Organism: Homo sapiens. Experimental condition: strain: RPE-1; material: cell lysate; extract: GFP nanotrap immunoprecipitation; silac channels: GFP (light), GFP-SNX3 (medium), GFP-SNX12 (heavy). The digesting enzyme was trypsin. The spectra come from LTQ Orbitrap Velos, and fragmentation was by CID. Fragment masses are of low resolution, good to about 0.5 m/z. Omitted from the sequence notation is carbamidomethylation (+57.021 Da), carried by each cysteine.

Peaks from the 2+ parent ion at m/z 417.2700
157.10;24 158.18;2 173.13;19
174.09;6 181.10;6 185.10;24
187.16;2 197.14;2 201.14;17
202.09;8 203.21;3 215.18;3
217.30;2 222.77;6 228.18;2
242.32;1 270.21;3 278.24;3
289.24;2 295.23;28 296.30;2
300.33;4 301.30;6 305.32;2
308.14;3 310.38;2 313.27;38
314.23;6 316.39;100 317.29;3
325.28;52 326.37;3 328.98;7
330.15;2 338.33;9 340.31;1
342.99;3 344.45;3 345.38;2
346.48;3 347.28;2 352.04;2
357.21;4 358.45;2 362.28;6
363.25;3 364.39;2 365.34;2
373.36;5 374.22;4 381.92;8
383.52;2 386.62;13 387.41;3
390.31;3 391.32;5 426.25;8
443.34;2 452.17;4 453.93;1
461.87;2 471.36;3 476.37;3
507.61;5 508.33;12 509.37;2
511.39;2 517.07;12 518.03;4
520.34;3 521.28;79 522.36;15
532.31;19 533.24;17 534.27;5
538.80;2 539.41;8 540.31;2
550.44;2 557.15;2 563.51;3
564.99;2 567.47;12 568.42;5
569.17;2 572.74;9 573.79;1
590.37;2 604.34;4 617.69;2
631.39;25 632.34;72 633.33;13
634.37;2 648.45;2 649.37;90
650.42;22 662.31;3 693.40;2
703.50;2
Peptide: AIQIINR(+6) 0.99
PTMs: a heavy SILAC label on R7
Bond coverage: 5 of 6
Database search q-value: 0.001
From protein: Serine/threonine-protein kinase mTOR (MTOR, P42345)
Protein positions: 2497-2503
Species: Homo sapiens
Precursor neutral mass: 832.525 Da
Labelled peaks: 649.37 [y5], 521.28 [y4], 632.34 [y5-NH3], 325.28 [y5²⁺], 313.27 [b3], 295.23 [y2 or b3-H2O], 631.39 [y5-H2O], 157.10 [a2], 185.10 [b2], 650.42 [y5 isotope], 522.36 [y4 isotope], 633.33 [y5-NH3 isotope], 539.41 [b5], 426.25 [b4], 181.10 [y1], 540.31 [b5 isotope]